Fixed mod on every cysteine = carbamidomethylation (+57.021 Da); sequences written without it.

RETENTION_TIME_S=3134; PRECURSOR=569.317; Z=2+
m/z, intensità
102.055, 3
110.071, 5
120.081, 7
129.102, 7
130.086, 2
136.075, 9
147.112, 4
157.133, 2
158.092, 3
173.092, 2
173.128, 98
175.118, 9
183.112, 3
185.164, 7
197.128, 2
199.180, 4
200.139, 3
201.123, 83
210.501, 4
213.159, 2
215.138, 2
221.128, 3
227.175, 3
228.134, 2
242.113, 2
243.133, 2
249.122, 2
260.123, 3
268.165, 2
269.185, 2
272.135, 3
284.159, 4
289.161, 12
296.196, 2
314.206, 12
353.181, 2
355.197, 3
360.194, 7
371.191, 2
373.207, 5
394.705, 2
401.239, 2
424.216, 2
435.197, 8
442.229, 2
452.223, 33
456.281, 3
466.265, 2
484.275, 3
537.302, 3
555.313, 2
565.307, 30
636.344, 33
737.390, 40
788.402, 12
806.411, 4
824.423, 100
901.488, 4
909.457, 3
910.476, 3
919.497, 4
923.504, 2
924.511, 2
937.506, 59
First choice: SLLSTAIYGGR
Certainty: almost certain
Mods: none
Share of listed intensity explained: 83%
Bond coverage: 8 of 10
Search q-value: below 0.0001
Precursor neutral mass: 1136.619 Da
Fragment matches: 824.42 (y8), 173.13 (a2), 201.12 (b2), 937.51 (y9), 737.39 (y7), 452.22 (y4), 636.34 (y6), 565.31 (y5), 314.21 (b3), 289.16 (y3), 136.08 (imm(Y)), 175.12 (y1), 435.20 (y4-17), 360.19 (y7-18^2), 373.21 (internal LSTA), 806.41 (y8-18), 199.18 (internal LL-28), 919.50 (y9-18), 484.28 (b5-18), 158.09 (y1-17), 272.14 (y3-17), 260.12 (internal STA), 183.11 (b2-18), 227.18 (internal LL), 555.31 (b6-18), 401.24 (b4), 296.20 (b3-18), 173.09 (internal TA), 242.11 (internal STA-18)

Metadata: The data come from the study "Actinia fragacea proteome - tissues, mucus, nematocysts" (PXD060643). The sample was obtained from Actinia fragacea. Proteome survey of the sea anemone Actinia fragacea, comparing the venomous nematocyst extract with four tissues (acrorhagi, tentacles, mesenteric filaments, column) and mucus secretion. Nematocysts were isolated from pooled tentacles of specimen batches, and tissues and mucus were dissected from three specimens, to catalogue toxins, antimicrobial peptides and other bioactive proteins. Sample conditions: material: nematocysts; extract: SDT buffer protein extract, trypsin digest. The sample was digested using trypsin. Mass spectrometer used: Q Exactive HF.